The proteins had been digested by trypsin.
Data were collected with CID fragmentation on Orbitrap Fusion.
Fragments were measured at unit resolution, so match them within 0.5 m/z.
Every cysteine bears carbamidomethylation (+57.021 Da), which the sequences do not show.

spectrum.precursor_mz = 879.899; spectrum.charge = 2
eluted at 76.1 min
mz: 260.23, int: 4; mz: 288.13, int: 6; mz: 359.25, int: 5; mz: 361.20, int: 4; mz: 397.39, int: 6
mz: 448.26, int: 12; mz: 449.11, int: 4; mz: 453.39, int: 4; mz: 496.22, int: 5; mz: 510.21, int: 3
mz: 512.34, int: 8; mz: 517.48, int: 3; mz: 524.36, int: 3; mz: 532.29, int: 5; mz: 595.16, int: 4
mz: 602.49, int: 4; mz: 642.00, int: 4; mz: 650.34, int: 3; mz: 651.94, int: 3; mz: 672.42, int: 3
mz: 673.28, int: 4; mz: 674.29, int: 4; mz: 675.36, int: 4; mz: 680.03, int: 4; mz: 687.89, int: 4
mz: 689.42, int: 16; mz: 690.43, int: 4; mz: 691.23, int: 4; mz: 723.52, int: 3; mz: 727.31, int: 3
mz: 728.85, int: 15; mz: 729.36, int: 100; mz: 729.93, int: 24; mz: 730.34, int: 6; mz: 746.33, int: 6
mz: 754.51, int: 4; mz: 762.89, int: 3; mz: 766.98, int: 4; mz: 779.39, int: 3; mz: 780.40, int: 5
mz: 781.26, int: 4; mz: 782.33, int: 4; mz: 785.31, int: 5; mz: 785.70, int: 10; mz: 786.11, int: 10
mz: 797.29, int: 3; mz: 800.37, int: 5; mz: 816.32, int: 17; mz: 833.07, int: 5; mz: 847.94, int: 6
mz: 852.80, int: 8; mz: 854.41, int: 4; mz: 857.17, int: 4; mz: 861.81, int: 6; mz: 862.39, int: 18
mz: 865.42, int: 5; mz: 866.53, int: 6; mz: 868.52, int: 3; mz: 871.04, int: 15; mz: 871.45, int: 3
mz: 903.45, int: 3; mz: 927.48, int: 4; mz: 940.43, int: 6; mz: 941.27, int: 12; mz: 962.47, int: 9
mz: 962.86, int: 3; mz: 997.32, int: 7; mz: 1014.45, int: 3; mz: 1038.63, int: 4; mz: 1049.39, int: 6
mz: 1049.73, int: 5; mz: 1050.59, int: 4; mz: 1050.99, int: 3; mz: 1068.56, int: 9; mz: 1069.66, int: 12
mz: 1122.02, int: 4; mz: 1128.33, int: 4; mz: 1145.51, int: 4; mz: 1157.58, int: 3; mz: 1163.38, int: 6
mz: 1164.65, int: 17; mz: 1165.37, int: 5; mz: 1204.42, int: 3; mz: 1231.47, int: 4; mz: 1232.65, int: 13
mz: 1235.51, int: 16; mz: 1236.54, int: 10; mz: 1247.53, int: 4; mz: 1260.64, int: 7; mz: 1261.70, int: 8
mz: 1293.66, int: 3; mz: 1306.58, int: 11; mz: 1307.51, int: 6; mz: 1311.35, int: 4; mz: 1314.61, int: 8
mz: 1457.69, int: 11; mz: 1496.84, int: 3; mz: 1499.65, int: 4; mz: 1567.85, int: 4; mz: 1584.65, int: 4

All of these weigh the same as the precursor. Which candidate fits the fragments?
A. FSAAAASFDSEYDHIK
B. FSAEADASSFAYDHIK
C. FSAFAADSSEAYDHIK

Option C, FSAFAADSSEAYDHIK. Counting the matched b and y ions gives 11 for A, 11 for B and 18 for C.

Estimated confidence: very high
Matched peaks: 260.23 -> y2, 288.13 -> b3-H2O, 397.39 -> y3, 453.39 -> b4, 496.22 -> a5, 512.34 -> y4, 524.36 -> b5, 595.16 -> b6, 675.36 -> y5, 729.36 -> y6-NH3, 746.33 -> y6, 779.39 -> b8-H2O, 797.29 -> b8, 871.04 -> p-H2O++, 962.47 -> y8, 1049.39 -> y9, 1164.65 -> y10, 1235.51 -> y11, 1236.54 -> y11 13C, 1247.53 -> b12, 1306.58 -> y12, 1307.51 -> y12 13C, 1499.65 -> b14